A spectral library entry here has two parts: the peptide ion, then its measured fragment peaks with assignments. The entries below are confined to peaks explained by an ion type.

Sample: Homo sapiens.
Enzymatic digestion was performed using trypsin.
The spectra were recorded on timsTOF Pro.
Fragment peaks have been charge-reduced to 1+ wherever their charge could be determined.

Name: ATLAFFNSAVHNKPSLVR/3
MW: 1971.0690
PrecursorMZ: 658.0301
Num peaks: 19
268.164 14 b(3)-H2O
332.195 3 internal LAF
357.212 6 b(4)
560.833 4 y(10)²⁺
571.354 9 y(5)
600.667 10 y(16)³⁺
633.343 3 b(6)-H2O
726.406 9 y(13)-NH3²⁺
900.504 23 y(16)²⁺
923.463 1 b(9)
950.544 9 y(8)
951.020 5 y(17)²⁺
1049.626 2 y(9)
1189.695 1 y(11)-H2O
1207.702 1 y(11)
1468.807 47 y(13)
1598.851 6 y(14)-NH3
1615.874 100 y(14)
1686.917 83 y(15)
Conf.: 0.99

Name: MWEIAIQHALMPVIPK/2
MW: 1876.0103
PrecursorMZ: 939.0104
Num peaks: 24
244.165 10 y(2)
290.128 22 a(2)
328.170 12 internal MPV
357.249 30 y(3)
447.170 55 b(3)
450.248 7 internal AIQH
532.260 32 b(9)-NH3²⁺
553.373 32 y(5)
560.244 12 b(4)
631.290 48 b(5)
662.832 15 b(11)²⁺
711.352 10 b(12)²⁺
780.445 12 y(14)²⁺
981.496 9 a(8)
1005.598 51 y(9)
1009.483 11 b(8)
1080.544 32 b(9)
1116.622 8 y(10)-NH3
1133.667 13 y(10)
1193.612 75 b(10)
1317.767 34 y(12)
1324.661 34 b(11)
1633.871 12 b(14)
1877.024 100 parent
Conf.: 0.99

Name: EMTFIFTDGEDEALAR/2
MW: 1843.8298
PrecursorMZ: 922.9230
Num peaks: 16
243.075 16 b(2)-H2O
344.130 28 b(3)-H2O
359.241 22 y(3)
362.133 59 b(3)
481.212 26 a(4)
491.201 50 b(4)-H2O
509.201 18 b(4)
594.296 75 a(5)
622.290 81 b(5)
674.346 19 y(6)
742.370 18 y(13)²⁺
860.409 54 y(8)
975.445 29 y(9)
1076.495 100 y(10)
1223.570 65 y(11)
1336.657 11 y(12)
Conf.: 0.99